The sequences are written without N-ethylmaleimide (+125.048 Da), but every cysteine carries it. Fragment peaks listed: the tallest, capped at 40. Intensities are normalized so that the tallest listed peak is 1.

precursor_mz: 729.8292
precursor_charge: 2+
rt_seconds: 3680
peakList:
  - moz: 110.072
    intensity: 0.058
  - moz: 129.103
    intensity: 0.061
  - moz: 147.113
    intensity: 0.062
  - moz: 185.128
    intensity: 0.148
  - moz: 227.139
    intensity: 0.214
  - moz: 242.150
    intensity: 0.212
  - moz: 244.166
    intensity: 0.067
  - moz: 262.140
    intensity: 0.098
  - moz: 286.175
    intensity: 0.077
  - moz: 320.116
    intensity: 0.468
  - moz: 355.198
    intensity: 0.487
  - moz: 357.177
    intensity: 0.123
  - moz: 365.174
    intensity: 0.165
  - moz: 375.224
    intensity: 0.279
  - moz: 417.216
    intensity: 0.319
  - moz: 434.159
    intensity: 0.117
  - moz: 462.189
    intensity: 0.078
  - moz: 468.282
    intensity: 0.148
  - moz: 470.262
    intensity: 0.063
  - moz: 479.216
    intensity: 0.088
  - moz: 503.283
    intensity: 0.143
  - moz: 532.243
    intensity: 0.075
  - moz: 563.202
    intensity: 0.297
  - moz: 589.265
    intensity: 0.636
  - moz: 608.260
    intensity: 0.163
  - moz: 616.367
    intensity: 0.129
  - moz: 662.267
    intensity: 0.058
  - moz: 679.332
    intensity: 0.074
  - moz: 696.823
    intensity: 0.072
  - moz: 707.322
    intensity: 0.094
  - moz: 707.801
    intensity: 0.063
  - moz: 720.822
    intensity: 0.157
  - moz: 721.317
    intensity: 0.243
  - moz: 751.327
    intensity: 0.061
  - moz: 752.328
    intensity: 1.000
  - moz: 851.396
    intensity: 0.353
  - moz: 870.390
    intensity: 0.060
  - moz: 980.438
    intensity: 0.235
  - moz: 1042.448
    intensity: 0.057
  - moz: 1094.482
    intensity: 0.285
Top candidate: CK[Label:13C(6)15N(2)]NEVYGDMTR[Label:13C(6)15N(4)]
Est. probability: 0.99
Modifications: a heavy SILAC label on K2 and a heavy SILAC label on R11 | Intensity explained: 57% | Protein's organism: Drosophila melanogaster | Order not shown by the fragments: C1-K2
Fragment assignments:
| m/z | ion |
|---|---|
| 185.128 | y1+ |
| 286.175 | y2+ |
| 365.174 | b2+ |
| 417.216 | y3+ |
| 462.189 | b3-NH3+ |
| 479.216 | b3+ |
| 532.243 | y4+ |
| 589.265 | y5+ |
| 608.260 | b4+ |
| 679.332 | a5+ |
| 707.322 | b5+ |
| 720.822 | parent-H2O++ |
| 721.317 | parent-NH3++ |
| 752.328 | y6+ |
| 851.396 | y7+ |
| 870.390 | b6+ |
| 980.438 | y8+ |
| 1042.448 | b8+ |
| 1094.482 | y9+ |

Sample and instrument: The sample was taken from Drosophila melanogaster. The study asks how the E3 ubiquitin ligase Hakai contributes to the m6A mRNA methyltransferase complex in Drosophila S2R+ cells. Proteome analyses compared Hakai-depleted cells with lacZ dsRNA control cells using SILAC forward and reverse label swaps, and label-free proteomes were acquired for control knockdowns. The sample: strain: S2R+; material: cells; silac mix: Hakai knockdown (heavy) vs lacZ control knockdown (light), forward. Peptides were produced with trypsin as the protease. Fragmentation was carried out by HCD, with Q Exactive Plus as the instrument.